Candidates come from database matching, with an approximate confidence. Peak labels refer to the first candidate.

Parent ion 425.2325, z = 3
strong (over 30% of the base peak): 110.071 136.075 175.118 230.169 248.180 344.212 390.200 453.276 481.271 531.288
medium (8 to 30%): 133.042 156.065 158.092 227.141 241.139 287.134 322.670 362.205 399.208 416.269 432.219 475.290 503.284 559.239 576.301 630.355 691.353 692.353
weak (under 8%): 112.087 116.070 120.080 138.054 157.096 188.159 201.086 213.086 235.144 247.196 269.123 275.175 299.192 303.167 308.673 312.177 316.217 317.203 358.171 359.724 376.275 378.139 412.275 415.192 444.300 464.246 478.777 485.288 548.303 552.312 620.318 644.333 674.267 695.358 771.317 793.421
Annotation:
y1 +R	175.118
y4 +GAE	432.219
y5 +V	531.288
y6 +V	630.355
y7 +Y	793.421
b1 +(+229.16)-N	344.212
b2 +H	481.271
b2^2	241.139
b3 +Y	644.333
b3^2	322.670
y1-NH3	158.092
y2-NH3	287.134
y3-NH3	358.171
y4-NH3	415.192
b2-NH3	464.246
a1	316.217
a2	453.276
int(VG)	157.096
int(AE)	201.086
int(YVV)	362.205
Imm-H	110.071
Imm-R-NH3	112.087
Imm-Y	136.075
tag ion	230.169
Peptide call: (+229.16)-NHYVVGAER
How sure: 99%
Theoretical neutral mass: 1272.6778 Da
Explained intensity: 59%
Bond coverage: 6 of 8
Observed mass: 1272.676 Da
Residues whose order the peaks leave open: G6-E8

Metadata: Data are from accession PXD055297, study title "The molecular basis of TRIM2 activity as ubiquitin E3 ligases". Species in the dataset: Homo sapiens and Mus musculus. The peptides come from proteins digested with trypsin. MS2 fragmentation method: HCD.